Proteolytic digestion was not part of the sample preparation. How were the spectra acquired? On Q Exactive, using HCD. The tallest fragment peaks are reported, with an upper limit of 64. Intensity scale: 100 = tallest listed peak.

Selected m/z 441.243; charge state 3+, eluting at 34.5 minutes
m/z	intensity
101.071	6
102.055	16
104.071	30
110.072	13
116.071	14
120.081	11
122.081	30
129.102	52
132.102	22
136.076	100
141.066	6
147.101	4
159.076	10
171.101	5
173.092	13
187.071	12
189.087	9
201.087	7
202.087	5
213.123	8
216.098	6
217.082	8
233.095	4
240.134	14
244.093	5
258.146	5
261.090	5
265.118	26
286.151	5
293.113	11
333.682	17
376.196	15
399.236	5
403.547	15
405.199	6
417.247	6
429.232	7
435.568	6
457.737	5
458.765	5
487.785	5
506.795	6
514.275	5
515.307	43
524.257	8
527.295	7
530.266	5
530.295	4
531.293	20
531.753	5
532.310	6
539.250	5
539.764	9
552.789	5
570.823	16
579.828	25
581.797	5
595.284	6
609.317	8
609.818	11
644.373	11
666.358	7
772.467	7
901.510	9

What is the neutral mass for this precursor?
From (m/z − 1.00728) × 3 we get 1320.707 Da.

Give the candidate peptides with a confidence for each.
YEKEKLNERL
Probability correct: 99%

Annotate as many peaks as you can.
- 102.055: imm(E)
- 132.102: y1
- 136.076: imm(Y)
- 265.118: a2
- 293.113: b2
- 399.236: y3-H2O
- 417.247: y3
- 435.568: p-NH3+++
- 506.795: y8-NH3++
- 515.307: y8++
- 531.293: y4
- 570.823: y9-H2O++
- 579.828: y9++
- 644.373: y5
- 772.467: y6
- 901.510: y7

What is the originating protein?
60 kDa heat shock protein, mitochondrial (HSPD1, P10809), residues 385 to 394.

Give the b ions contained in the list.
b2.

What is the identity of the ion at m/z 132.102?
m/z 132.102 is y1: the last residue (L), charge 1+.

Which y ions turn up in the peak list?
y1, y3, y4, y5, y6, y7, y8 and y9.